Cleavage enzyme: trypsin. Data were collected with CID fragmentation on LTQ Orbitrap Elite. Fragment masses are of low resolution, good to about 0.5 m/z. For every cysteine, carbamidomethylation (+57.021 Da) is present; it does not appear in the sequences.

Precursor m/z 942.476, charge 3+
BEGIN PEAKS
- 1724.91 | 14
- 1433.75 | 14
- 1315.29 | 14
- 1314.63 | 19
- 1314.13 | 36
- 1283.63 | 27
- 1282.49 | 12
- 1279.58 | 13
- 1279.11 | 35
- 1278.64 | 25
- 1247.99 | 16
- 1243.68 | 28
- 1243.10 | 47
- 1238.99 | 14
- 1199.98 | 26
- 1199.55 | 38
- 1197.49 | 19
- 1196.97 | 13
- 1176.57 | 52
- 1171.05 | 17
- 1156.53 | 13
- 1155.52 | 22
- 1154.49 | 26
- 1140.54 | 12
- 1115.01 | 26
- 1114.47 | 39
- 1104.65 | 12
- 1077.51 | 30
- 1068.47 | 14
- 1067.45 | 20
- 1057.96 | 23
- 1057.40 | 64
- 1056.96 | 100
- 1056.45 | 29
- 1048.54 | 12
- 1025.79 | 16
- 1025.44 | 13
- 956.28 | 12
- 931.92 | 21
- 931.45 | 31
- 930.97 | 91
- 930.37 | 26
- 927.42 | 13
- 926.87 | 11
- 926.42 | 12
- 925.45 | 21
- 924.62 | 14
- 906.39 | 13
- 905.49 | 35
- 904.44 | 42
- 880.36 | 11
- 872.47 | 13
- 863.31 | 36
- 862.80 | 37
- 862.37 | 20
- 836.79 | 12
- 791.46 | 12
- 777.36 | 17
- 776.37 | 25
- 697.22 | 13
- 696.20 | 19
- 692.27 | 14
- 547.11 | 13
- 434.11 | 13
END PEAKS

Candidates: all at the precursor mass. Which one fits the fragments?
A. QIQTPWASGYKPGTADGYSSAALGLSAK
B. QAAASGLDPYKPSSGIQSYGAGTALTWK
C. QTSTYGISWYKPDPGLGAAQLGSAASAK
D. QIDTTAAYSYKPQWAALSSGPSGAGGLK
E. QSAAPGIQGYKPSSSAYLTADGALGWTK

QAAASGLDPYKPSSGIQSYGAGTALTWK, listed as B. For the b and y ions, the match counts are 4 for A, 22 for B, 2 for C, 5 for D and 6 for E.

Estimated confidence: 99%
Fragment ions:
  434.11 y3
  696.20 b8-H2O
  776.37 y7
  836.79 b17(2+)
  862.80 y17(2+)
  880.36 b18(2+)
  904.44 y9
  926.87 y18(2+)
  1025.79 b21(2+)
  1056.96 y20(2+)
  1067.45 y10
  1068.47 y10 M+1
  1104.65 b23(2+)
  1114.47 y21(2+)
  1140.54 b24(2+)
  1154.49 y11
  1155.52 y11 M+1
  1171.05 y22(2+)
  1196.97 b25(2+)
  1199.55 b12
  1243.10 y24(2+)
  1278.64 y25(2+)
  1282.49 y12
  1314.13 y26(2+)